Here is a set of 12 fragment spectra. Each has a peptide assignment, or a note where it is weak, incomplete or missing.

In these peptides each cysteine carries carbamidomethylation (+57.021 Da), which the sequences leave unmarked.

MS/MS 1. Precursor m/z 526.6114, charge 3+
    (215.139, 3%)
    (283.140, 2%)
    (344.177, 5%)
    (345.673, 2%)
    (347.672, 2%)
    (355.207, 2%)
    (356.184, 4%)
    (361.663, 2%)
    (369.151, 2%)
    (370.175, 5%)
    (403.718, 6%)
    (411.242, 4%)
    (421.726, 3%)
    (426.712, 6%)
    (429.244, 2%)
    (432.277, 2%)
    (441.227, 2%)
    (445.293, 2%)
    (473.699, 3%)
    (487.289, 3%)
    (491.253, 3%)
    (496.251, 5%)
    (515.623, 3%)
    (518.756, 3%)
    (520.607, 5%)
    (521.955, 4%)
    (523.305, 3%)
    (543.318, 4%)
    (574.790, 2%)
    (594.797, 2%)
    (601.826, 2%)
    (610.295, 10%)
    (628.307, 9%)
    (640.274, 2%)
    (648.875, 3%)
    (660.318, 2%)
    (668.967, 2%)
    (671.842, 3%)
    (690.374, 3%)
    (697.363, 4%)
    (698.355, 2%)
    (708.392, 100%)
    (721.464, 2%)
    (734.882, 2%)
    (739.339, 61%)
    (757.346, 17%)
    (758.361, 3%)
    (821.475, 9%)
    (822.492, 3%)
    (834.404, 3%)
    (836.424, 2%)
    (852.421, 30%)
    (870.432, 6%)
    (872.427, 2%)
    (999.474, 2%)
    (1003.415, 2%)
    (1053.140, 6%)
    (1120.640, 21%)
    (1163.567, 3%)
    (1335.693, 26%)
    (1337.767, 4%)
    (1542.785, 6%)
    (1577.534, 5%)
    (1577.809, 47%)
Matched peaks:
y3 +K(hib)AK: 432.277
y5 +FE: 708.392
y6 +L: 821.475
y6^2: 411.242
y10: 1335.693
b5: 628.307
b6 +E: 757.346
b7 +L: 870.432
y4-H2O: 543.318
y9-H2O^2: 601.826
b4-H2O: 496.251
b5-H2O: 610.295
b6-H2O: 739.339
b6-H2O^2: 370.175
b7-H2O: 852.421
b7-H2O^2: 426.712
b10-H2O^2: 671.842
a2: 215.139
precursor-H2O^3: 520.607
precursor: 1577.809
internal FEK(hib): 491.253
Rank 1: ELDRNELFEK(hib)AK, probability 0.40 / anything else, probability 0.60

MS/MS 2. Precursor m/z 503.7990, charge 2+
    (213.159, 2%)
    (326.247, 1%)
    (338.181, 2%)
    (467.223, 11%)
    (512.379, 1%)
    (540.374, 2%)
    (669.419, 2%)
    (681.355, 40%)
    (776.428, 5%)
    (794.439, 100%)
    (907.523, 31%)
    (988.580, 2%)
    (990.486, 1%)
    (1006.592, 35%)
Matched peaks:
y2 +YR: 338.181
y3 +E: 467.223
y4 +K(hib): 681.355
y5 +L: 794.439
y6 +L: 907.523
b2 +VL: 213.159
b3 +L: 326.247
b4 +K(hib): 540.374
b5 +E: 669.419
y5-H2O: 776.428
a4: 512.379
precursor: 1006.592
Rank 1: VLLK(hib)EYR, probability 0.85 / anything else, probability 0.15
Share of listed intensity explained: 98% | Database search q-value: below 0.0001

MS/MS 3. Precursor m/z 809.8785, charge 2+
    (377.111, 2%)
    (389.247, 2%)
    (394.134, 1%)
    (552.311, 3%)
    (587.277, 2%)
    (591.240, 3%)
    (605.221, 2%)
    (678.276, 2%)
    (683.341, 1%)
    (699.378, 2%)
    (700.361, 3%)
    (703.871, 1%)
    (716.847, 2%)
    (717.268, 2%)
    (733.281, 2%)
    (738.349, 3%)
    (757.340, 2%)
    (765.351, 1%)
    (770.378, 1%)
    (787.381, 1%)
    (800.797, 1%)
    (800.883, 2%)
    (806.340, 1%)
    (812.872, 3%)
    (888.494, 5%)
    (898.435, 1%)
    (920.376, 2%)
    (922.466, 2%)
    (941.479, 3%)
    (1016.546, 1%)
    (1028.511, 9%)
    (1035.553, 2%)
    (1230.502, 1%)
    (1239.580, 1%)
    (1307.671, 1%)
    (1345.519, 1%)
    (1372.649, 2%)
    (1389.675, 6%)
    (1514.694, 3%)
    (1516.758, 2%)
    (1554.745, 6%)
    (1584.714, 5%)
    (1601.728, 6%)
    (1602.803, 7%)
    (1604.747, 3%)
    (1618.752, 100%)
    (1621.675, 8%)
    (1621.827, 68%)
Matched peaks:
y3 +TLR: 389.247
y4 +Y: 552.311
y5 +F: 699.378
y7 +QN: 941.479
y8 +S: 1028.511
y10 +M(ox)K(hib): 1389.675
b3 +DNM(ox): 377.111
b4 +K(hib): 591.240
b5 +S: 678.276
b7 +QN: 920.376
b9 +FY: 1230.502
y10-NH3: 1372.649
precursor: 1618.752
Rank 1: DNM(ox)K(hib)SQNFYTLR, probability 0.40 / anything else, probability 0.60

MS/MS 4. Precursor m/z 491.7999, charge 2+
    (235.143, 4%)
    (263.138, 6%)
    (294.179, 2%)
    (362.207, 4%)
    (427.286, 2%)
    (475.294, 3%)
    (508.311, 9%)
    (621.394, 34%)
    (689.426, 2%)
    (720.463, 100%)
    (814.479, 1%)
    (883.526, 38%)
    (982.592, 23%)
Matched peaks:
y2 +FK: 294.179
y3 +K(hib): 508.311
y4 +L: 621.394
y5 +V: 720.463
y6 +Y: 883.526
b2 +VY: 263.138
b3 +V: 362.207
b4 +L: 475.294
b5 +K(hib): 689.426
a2: 235.143
precursor: 982.592
Rank 1: VYVLK(hib)FK, probability 0.90
Share of listed intensity explained: 99% | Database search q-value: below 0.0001

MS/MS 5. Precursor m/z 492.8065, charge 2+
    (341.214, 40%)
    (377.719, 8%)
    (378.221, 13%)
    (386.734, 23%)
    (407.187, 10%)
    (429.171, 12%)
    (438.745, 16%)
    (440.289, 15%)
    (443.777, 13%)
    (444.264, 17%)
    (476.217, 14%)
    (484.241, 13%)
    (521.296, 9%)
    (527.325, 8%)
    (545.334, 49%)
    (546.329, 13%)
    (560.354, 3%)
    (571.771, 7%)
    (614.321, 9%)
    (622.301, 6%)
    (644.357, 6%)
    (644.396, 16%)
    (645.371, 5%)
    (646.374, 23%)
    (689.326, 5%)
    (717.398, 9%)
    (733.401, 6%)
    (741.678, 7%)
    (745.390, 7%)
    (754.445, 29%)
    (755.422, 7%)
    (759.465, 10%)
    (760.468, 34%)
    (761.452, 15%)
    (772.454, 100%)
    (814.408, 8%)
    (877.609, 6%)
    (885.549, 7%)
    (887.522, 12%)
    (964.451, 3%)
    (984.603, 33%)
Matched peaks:
y4: 545.334
y5 +V: 644.396
y6 +Q: 772.454
y6^2: 386.734
y7 +I: 885.549
b3 +VIQ: 341.214
b4 +V: 440.289
y4-H2O: 527.325
y6-H2O: 754.445
y6-NH3: 755.422
y6-H2O^2: 377.719
y6-NH3^2: 378.221
Rank 1: VIQVPSK(hib)K, probability 0.75 / VIQVPSKK(hib), probability 0.15
Too few site-determining ions to place the modification firmly.

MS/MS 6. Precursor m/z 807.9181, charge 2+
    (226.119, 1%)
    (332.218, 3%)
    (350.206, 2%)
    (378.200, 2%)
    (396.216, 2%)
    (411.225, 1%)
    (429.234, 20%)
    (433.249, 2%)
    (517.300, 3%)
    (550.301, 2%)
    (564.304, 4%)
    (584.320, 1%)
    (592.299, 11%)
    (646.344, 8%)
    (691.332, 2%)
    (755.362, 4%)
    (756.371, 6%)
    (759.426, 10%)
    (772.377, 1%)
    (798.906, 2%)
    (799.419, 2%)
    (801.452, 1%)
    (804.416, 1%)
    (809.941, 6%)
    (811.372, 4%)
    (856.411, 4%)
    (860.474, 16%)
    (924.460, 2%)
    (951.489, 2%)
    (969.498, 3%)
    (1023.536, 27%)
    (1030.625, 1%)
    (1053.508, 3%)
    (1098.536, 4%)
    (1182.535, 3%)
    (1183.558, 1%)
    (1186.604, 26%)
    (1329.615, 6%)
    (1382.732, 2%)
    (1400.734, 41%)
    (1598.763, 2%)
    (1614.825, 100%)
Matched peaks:
y4: 517.300
y5 +E: 646.344
y6 +L: 759.426
y7 +T: 860.474
y8 +Y: 1023.536
y9 +Y: 1186.604
y10 +K(hib): 1400.734
b3 +DVK(hib): 429.234
b4 +Y: 592.299
b5 +Y: 755.362
b6 +T: 856.411
b7 +L: 969.498
b8 +E: 1098.536
y10-H2O: 1382.732
b3-H2O: 411.225
b7-H2O: 951.489
a4: 564.304
precursor-H2O^2: 798.906
precursor: 1614.825
Rank 1: DVK(hib)YYTLEEIQK, probability 0.90
Share of listed intensity explained: 84% | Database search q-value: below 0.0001 | From protein: Cytochrome b5 (Cyb5a, P56395) | Taxon: Mus musculus

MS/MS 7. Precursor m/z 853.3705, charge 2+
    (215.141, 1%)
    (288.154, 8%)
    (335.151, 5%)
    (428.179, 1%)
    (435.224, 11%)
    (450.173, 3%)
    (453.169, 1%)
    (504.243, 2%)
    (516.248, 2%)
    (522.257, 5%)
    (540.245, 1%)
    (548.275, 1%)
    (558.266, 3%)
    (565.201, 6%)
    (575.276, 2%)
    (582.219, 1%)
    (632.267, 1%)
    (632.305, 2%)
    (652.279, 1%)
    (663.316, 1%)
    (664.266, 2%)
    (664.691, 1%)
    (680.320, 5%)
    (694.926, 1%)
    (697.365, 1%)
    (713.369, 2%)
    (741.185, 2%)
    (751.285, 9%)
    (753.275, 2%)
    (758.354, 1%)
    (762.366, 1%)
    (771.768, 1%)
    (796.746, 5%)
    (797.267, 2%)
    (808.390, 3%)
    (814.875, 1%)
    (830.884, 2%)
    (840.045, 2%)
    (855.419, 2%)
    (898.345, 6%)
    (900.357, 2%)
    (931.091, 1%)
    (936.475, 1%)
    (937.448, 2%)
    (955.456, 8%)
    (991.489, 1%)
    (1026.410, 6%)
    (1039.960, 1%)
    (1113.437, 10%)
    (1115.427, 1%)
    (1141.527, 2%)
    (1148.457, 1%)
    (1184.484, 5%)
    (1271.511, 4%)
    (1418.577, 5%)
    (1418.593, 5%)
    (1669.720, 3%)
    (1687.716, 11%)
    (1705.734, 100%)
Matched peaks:
y2 +CR: 335.151
y3 +D: 450.173
y4 +D: 565.201
y5 +W: 751.285
y6 +F: 898.345
y7 +Q: 1026.410
y8 +S: 1113.437
y9 +A: 1184.484
y10 +S: 1271.511
y11 +F: 1418.577
b2 +SK(lac): 288.154
b3 +F: 435.224
b4 +S: 522.257
b6 +AS: 680.320
b7 +Q: 808.390
b8 +F: 955.456
b9 +W: 1141.527
b4-H2O: 504.243
b5-H2O: 575.276
b8-H2O: 937.448
precursor: 1705.734
Rank 1: SK(lac)FSASQFWDDCR, probability 0.70 / anything else, probability 0.30

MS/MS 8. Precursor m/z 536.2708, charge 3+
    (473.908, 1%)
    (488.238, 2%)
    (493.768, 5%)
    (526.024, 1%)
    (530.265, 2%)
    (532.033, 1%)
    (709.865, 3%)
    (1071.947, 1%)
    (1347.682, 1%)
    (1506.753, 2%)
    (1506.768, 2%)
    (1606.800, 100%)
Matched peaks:
y9^2: 493.768
y12 +SHH: 1347.682
y13^2 +A: 709.865
b9^2: 488.238
precursor-H2O^3: 530.265
precursor: 1606.800
Rank 1: TSASHHPGK(lac)PLSGMK, probability 0.30 / TSASHHPGKPLSGMK(lac), probability 0.05 / anything else, probability 0.65
Too few site-determining ions to place the modification firmly.

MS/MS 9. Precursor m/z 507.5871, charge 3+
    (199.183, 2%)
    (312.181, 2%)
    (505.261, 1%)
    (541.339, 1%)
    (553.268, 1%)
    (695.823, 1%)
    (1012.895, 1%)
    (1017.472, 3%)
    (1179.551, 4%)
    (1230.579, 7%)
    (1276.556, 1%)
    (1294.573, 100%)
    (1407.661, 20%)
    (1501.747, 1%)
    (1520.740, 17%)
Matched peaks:
y2 +HR: 312.181
y8: 1179.551
y9 +D: 1294.573
y10 +I: 1407.661
b4: 505.261
y9-CH4SO: 1230.579
y9-H2O: 1276.556
y10-NH3^2: 695.823
a2: 199.183
precursor: 1520.740
Rank 1: LIDYEK(hib)M(ox)VDHR, probability 0.85 / anything else, probability 0.15
Share of listed intensity explained: 95% | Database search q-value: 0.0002 | From protein: Alpha-aminoadipic semialdehyde synthase, mitochondrial (Aass, Q99K67) | Taxon: Mus musculus

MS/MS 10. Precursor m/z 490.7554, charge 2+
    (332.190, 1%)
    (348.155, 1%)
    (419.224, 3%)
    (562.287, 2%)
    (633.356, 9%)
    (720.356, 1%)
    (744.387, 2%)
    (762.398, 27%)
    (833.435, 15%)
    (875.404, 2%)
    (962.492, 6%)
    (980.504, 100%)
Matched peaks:
y3 +ANK: 332.190
y4 +S: 419.224
y5 +K(hib): 633.356
y6 +E: 762.398
y7 +A: 833.435
b3 +FAE: 348.155
b4 +K(hib): 562.287
b6 +SA: 720.356
y6-H2O: 744.387
precursor: 980.504
Rank 1: FAEK(hib)SANK, probability 0.90
Share of listed intensity explained: 95% | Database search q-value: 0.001 | From protein: Peroxisomal bifunctional enzyme (Ehhadh, Q9DBM2) | Taxon: Mus musculus | Specificity: one end was not made by the enzyme

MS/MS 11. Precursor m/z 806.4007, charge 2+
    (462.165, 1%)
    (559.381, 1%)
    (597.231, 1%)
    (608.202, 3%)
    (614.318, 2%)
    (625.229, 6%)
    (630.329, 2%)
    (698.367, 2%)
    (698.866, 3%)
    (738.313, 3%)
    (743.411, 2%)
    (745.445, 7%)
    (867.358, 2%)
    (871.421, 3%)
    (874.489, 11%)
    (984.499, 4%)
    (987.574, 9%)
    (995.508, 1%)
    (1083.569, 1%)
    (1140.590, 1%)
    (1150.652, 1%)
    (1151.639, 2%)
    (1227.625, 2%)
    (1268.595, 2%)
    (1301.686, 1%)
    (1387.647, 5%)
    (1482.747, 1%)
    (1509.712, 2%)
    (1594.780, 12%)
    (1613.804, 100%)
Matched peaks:
y4: 559.381
y6 +GE: 745.445
y7 +E: 874.489
y8 +I: 987.574
y11^2 +MNY: 698.367
b4: 462.165
b5 +Y: 625.229
b6 +I: 738.313
b7 +E: 867.358
b5-NH3: 608.202
a5: 597.231
y11^2 iso1: 698.866
Rank 1: SEMNYIEGEK(hib)VVK, probability 0.85 / anything else, probability 0.15
Share of listed intensity explained: 25% | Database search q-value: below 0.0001 | From protein: Sorbin and SH3 domain-containing protein 1 (Sorbs1, Q62417) | Taxon: Mus musculus

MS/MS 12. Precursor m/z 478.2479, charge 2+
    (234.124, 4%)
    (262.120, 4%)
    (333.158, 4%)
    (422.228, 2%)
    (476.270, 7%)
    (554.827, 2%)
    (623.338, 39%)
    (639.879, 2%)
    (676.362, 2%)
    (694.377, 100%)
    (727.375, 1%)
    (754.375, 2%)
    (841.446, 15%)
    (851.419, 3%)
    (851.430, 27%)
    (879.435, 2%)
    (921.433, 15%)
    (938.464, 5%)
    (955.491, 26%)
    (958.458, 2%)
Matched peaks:
y3 +K(hib)DK: 476.270
y4 +F: 623.338
y5 +A: 694.377
y6 +F: 841.446
b2 +NF: 262.120
b3 +A: 333.158
y5-H2O: 676.362
a2: 234.124
precursor: 955.491
Rank 1: NFAFK(hib)DK, probability 0.85 / NFAFKDK(hib), probability 0.05
Too few site-determining ions to place the modification firmly.
Share of listed intensity explained: 76% | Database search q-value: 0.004 | Specificity: one end was not made by the enzyme

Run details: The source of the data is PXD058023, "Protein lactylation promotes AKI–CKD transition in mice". The sample was obtained from Mus musculus. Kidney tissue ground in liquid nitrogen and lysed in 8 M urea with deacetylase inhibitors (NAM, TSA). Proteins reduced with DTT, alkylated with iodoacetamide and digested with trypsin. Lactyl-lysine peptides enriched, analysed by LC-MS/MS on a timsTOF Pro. Cleaved with trypsin. The spectra were recorded on timsTOF Pro. The software merged each recognised isotope cluster into one peak at charge 1.